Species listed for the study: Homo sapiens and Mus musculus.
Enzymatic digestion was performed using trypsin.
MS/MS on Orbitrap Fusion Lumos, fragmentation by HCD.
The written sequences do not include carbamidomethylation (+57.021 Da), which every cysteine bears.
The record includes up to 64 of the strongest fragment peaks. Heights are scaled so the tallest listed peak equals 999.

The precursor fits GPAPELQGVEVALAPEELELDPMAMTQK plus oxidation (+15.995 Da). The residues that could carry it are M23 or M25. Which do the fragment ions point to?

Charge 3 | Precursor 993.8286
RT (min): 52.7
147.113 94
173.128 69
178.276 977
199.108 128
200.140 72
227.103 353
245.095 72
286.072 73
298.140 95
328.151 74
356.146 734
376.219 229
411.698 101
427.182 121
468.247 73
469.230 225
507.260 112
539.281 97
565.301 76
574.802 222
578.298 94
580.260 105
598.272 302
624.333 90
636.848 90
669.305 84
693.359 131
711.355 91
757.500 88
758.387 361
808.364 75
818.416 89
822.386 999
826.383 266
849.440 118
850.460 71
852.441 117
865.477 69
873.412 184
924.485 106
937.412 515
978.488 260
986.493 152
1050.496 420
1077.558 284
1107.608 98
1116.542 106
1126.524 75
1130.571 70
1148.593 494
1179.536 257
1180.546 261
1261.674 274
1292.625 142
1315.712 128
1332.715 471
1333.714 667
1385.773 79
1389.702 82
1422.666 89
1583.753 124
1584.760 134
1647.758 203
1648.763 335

ion(s): y4 at 507.260 and y5 at 578.298 | fits: M23 | does not fit: M25. M23 is the modified position, so the peptide reads GPAPELQGVEVALAPEELELDPM(+15.99)AMTQK.

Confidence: confident
Peaks accounted for: 822.39 (y7), 356.15 (internal PEE), 1333.71 (b14 M+1), 937.41 (y8), 1148.59 (b12), 1332.72 (b14), 1050.50 (y9), 758.39 (y7-CH4SO), 227.10 (internal PE), 1648.76 (y14 M+1), 598.27 (internal PEELE), 1077.56 (b11), 1261.67 (b13), 1180.55 (y10 M+1), 978.49 (b10), 1179.54 (y10), 376.22 (y3), 469.23 (internal PEEL), 1647.76 (y14), 873.41 (y8-CH4SO), 986.49 (y9-CH4SO), 1292.63 (y11), 1584.76 (y14-CH4SO M+1), 693.36 (b7), 199.11 (internal PE-CO), 1583.75 (y14-CH4SO), 427.18 (internal APEE), 849.44 (b9), 507.26 (y4), 411.70 (y7 2+), 298.14 (internal APE), 147.11 (y1), 578.30 (y5), 711.36 (internal PEELEL), 624.33 (internal PELQGV), 565.30 (b6), 468.25 (internal PELQ), 245.10 (internal PM(+15.99))